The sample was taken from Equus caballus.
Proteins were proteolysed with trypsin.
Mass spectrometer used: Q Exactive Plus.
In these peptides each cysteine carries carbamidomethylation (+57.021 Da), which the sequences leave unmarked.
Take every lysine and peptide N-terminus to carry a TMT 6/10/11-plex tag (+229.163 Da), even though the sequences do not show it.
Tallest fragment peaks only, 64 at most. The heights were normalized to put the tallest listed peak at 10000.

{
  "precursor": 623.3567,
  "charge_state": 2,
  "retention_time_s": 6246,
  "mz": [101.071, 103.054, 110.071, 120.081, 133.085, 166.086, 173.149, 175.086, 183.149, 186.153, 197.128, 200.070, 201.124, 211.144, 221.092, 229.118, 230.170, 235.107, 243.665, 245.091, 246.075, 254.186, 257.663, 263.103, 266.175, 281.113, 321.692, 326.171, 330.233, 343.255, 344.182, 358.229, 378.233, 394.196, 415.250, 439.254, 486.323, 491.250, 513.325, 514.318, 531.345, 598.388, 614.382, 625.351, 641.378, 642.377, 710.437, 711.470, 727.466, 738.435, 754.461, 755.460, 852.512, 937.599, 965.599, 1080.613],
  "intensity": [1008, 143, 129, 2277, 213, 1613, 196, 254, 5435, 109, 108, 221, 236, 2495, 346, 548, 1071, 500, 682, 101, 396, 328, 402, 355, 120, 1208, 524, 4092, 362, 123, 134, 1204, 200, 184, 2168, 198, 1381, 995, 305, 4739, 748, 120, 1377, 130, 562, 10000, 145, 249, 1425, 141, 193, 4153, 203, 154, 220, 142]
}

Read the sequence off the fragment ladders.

The neutral mass calculated from the precursor m/z 623.3567 and charge 2+ is 1244.699 Da.

y-ion ladder, read starting at the C-terminus, from H2O plus a proton (19.018):
y1 166.086: +147.068 = F
y2 281.113: +115.027 = D
y3 394.196: +113.083 = L/I
y4 491.250: +97.054 = P
End of the y ladder to MH+: 754.46 = an unresolved gap

b series | from N-terminus | start H+ (1.007):
b1 358.229: +357.222 = Q with the terminal +229.16
b2 415.250: +57.021 = G
b3 514.318: +99.068 = V
b4 642.377: +128.059 = Q
b5 755.460: +113.083 = L/I
b6 852.512: +97.052 = P
b7 965.599: +113.087 = L/I
Step from the last b ion to MH+ less water: 262.10 = a gap, perhaps D + F, or M + M

The spectrum is assigned to QGVQLPLDF, calculated mass 1244.697 Da. Telling L from I takes more than these masses.

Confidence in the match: very strong, 99%
Fragment ions:
166.086 → y1
281.113 → y2
394.196 → y3
491.250 → y4
358.229 → b1
415.250 → b2
514.318 → b3
642.377 → b4
755.460 → b5
852.512 → b6
965.599 → b7
263.103 → y2-H2O
625.351 → b4-NH3
738.435 → b5-NH3
330.233 → a1
486.323 → a3
614.382 → a4
727.466 → a5
937.599 → a7
183.149 → internal LP-CO
201.124 → internal LD-CO
211.144 → internal LP
229.118 → internal LD
326.171 → internal PLD
439.254 → internal LPLD
101.071 → Imm-Q
120.081 → Imm-F
230.170 → whole tag